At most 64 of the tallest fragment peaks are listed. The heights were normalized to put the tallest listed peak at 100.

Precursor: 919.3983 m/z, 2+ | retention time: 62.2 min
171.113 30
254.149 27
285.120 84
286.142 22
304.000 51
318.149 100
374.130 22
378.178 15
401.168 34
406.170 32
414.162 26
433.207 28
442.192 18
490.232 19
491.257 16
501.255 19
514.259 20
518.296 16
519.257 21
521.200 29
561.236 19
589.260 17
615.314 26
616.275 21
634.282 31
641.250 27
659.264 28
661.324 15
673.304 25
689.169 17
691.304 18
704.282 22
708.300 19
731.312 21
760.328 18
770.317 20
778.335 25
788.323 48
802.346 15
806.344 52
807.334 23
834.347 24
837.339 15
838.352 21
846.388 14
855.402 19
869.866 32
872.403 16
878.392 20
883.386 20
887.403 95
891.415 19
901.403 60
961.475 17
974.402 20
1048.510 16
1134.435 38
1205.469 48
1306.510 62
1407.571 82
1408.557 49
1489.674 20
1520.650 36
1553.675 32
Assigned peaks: y2 (285.120), y3 (414.162), y4 (561.236), y5 (708.300), y6 (837.339), y7 (974.402), y8 (1134.435), y9 (1205.469), y10 (1306.510), y11 (1407.571), y11++ (704.282), y12 (1520.650), y13++ (834.347), y14++ (869.866), b2 (171.113), b3 (318.149), b13 (1553.675), y13-CH4SO++ (802.346), b3-CH4SO (254.149), b6-H2O (615.314), b8-H2O (846.388), b13-CH4SO (1489.674), prec-CH4SO++ (887.403)
Matches: {"VAM[+15.9949]ITTAC[+57.0215]HEFFEHE": "high, 99%"}
Theoretical neutral mass: 1836.7811 Da
Explained intensity: 46%
Backbone bonds with an ion: 13 of 14
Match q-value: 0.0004
Protein match: Protein S100-B (S100B, P02638)
Residues: 78-92
Taxon: Bos taurus
Precursor neutral mass: 1836.782 Da
Termini: one end was not made by the enzyme

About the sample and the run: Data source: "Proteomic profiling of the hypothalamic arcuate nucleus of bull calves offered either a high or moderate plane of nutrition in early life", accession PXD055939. The material is from Bos taurus. Experimental condition: material: hypothalamic arcuate nucleus. enzyme=trypsin. The peptide ions were fragmented by HCD; the mass spectrometer was Q Exactive HF.